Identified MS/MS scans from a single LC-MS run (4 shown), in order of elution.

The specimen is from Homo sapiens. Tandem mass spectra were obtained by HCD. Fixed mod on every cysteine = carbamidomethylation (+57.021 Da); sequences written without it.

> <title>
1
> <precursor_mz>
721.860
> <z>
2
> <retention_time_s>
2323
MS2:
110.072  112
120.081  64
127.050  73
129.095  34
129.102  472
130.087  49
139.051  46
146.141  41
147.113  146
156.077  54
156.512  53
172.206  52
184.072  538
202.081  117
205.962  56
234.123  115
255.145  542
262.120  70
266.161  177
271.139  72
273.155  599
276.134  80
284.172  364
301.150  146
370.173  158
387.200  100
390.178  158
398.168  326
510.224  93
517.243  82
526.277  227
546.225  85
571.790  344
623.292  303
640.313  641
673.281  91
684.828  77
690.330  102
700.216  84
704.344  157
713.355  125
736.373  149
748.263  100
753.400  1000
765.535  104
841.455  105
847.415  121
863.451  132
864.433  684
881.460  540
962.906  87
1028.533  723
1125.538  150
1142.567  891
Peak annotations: y1 = 147.113, y2 = 284.172, y4 = 526.277, y5 = 640.313, y6 = 753.400, y7 = 881.460, y8 = 1028.533, y9 = 1142.567, y9^2 = 571.790, b3 = 202.081, b4 = 301.150, b7 = 690.330, y1-H2O = 129.102, y1-NH3 = 130.087, y2-H2O = 266.161, y5-NH3 = 623.292, y6-NH3 = 736.373, y7-NH3 = 864.433, y9-NH3 = 1125.538, y12-NH3^2 = 684.828, b2-H2O = 127.050, b3-H2O = 184.072, b5-NH3 = 398.168, a4 = 273.155, parent-NH3^2 = 713.355, NF-CO internal = 234.123, NF internal = 262.120, GVN internal = 271.139, FQ internal = 276.134, NFQ internal = 390.178, H immonium = 110.072, F immonium = 120.081
Matches: {"GSGVNFQLNNQHK": "99%"}
Modified residues: none; Chemical formula: C61H95N21O20

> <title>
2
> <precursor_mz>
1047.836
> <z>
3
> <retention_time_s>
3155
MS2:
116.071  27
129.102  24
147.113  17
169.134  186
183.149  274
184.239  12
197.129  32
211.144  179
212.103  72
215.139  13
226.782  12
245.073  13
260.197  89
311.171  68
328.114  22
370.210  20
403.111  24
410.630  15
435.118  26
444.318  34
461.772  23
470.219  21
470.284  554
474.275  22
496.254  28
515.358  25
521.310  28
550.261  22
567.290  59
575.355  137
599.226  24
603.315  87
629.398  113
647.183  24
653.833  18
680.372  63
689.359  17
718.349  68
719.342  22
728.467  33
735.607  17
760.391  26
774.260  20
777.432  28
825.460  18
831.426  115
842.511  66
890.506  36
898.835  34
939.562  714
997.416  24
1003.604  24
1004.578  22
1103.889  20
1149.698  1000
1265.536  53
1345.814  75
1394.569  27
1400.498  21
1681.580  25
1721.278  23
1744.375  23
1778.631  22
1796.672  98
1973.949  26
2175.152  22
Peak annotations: y1 = 147.113, y2 = 260.197, y4 = 444.318, y5 = 515.358, y6 = 629.398, y7 = 728.467, y8 = 842.511, y9 = 939.562, y9^2 = 470.284, y11 = 1149.698, y11^2 = 575.355, y13 = 1345.814, b4 = 474.275, b5 = 603.315, b6 = 718.349, b7 = 831.426, b11 = 1265.536, b12 = 1394.569, b16 = 1796.672, b16^2 = 898.835, y1-H2O = 129.102, y9-NH3^2 = 461.772, PV-CO internal = 169.134, PL-CO internal = 183.149, PV internal = 197.129, PL internal = 211.144, PN internal = 212.103, PNV internal = 311.171, DDP internal = 328.114, NAAI internal = 370.210, GDDD internal = 403.111, GM(+15.99)DD internal = 435.118, PNVNA internal = 496.254, PLPNV internal = 521.310, PNVNAA internal = 567.290
Matches: {"KTMLEDLGM(+15.99)DDEGDDDPVPLPNVNAAILK": "99%"}
Modified residues: oxidation on M9; Chemical formula: C133H217N33O50S2

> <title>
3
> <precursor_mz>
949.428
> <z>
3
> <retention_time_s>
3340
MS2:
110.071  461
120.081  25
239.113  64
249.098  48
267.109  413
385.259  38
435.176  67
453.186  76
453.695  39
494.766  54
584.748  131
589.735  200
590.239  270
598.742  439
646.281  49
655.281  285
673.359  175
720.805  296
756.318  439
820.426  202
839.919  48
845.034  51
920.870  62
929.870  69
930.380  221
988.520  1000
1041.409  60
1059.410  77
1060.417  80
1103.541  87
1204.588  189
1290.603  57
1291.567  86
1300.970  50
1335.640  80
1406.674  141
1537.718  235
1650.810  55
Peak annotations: y3 = 385.259, y7 = 673.359, y8 = 820.426, y10 = 988.520, y10^2 = 494.766, y11 = 1103.541, y12 = 1204.588, y13 = 1335.640, y14 = 1406.674, y15 = 1537.718, y16 = 1650.810, y23^2 = 1290.603, b2 = 267.109, b3 = 453.186, b8 = 1059.410, b9^2 = 598.742, b10^2 = 655.281, b11^2 = 720.805, b12^2 = 756.318, b15^2 = 929.870, b2-H2O = 249.098, b3-H2O = 435.176, b8-H2O = 1041.409, b9-H2O^2 = 589.735, b9-NH3^2 = 590.239, b10-H2O = 1291.567, b10-H2O^2 = 646.281, b15-H2O^2 = 920.870, a2 = 239.113, H immonium = 110.071, F immonium = 120.081, b8 13C = 1060.417
Matches: {"HEWQDEFSHIMAMTDPAFGSSGRPL": "99%"}
Modified residues: none; Chemical formula: C125H180N34O39S2

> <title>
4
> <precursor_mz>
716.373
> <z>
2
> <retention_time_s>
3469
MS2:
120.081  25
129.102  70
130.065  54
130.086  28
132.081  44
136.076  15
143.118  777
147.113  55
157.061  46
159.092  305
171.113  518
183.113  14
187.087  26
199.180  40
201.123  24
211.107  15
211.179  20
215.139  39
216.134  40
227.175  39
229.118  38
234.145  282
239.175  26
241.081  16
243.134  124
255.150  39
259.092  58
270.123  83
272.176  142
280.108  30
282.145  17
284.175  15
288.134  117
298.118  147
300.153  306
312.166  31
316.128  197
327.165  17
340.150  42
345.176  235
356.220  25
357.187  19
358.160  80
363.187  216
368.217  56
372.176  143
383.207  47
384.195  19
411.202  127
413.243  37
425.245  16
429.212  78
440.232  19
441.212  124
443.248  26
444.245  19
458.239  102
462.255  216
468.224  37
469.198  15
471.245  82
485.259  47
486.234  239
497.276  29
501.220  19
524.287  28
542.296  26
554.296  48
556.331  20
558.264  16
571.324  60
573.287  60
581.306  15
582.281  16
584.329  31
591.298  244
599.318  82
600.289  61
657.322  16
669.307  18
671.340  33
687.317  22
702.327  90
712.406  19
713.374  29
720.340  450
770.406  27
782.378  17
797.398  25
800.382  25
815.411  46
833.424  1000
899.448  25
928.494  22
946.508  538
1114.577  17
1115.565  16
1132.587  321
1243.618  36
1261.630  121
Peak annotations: y1 = 147.113, y2 = 234.145, y3 = 363.187, y4 = 462.255, y5 = 591.298, y6 = 720.340, y7 = 833.424, y8 = 946.508, y9 = 1132.587, y10 = 1261.630, b2 = 171.113, b3 = 300.153, b4 = 486.234, b5 = 599.318, b6 = 712.406, y1-H2O = 129.102, y1-NH3 = 130.086, y2-H2O = 216.134, y3-H2O = 345.176, y4-H2O = 444.245, y5-H2O = 573.287, y6-H2O = 702.327, y7-H2O = 815.411, y8-H2O = 928.494, y9-H2O = 1114.577, y9-NH3 = 1115.565, y10-H2O = 1243.618, b3-H2O = 282.145, b4-H2O = 468.224, b5-H2O = 581.306, a2 = 143.118, a4 = 458.239, a5 = 571.324, IL-CO internal = 199.180, EV-CO internal = 201.123, EV-H2O internal = 211.107, IE-CO internal = 215.139, IL internal = 227.175, EV internal = 229.118, EE-H2O internal = 241.081, IE internal = 243.134, EE internal = 259.092, EW-CO internal = 288.134, EW-H2O internal = 298.118, EW internal = 316.128, EEV-H2O internal = 340.150, ILE internal = 356.220, EEV internal = 358.160, LEE internal = 372.176, IEW-H2O internal = 411.202, IEW internal = 429.212, LEEV internal = 471.245, ILEE internal = 485.259, IEWI internal = 542.296, W immonium = 159.092
Matches: {"GIEWILEEVESK": "99%"}
Modified residues: none; Chemical formula: C65H102N14O22